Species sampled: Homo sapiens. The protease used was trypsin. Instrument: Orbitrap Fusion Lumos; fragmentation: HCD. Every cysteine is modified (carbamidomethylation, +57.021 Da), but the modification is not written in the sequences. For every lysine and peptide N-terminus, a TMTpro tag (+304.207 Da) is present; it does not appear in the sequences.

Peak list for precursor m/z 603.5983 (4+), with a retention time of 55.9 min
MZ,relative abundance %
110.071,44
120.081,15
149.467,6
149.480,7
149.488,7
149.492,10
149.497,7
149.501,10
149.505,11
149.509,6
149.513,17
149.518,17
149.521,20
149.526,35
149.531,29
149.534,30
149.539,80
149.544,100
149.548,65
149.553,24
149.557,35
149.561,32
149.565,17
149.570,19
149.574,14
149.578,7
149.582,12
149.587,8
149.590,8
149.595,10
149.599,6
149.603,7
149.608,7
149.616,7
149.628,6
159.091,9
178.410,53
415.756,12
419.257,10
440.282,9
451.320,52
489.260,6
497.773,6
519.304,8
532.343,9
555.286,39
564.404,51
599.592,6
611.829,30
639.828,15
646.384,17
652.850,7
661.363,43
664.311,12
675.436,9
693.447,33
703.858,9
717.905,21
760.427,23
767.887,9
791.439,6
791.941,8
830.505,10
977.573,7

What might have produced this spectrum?
NLNNPHDIVIFHELK
Assignment confidence: very strong, 99%
Could also be: none found

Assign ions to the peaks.
451.32 = y1; 564.40 = y2; 110.07 = Imm-H; 661.36 = b9++; 555.29 = b7++; 693.45 = y3; 611.83 = b8++; 760.43 = b4; 717.91 = b10++; 646.38 = b3; 120.08 = Imm-F; 415.76 = y4++; 419.26 = b1; 830.51 = y4; 532.34 = b2; 675.44 = y3-H2O; 791.94 = b11++ isotope; 652.85 = b9-NH3++; 977.57 = y5; 497.77 = b6++; 489.26 = b6-NH3++; 791.44 = b11++

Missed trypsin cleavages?
No missed sites.

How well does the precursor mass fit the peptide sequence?
The mass error is +0.9 ppm, as the calculated m/z is 603.5977.

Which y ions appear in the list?
y1, y2, y3, y4 and y5.

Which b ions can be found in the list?
b1, b2, b3, b4, b6, b7, b8, b9, b10 and b11.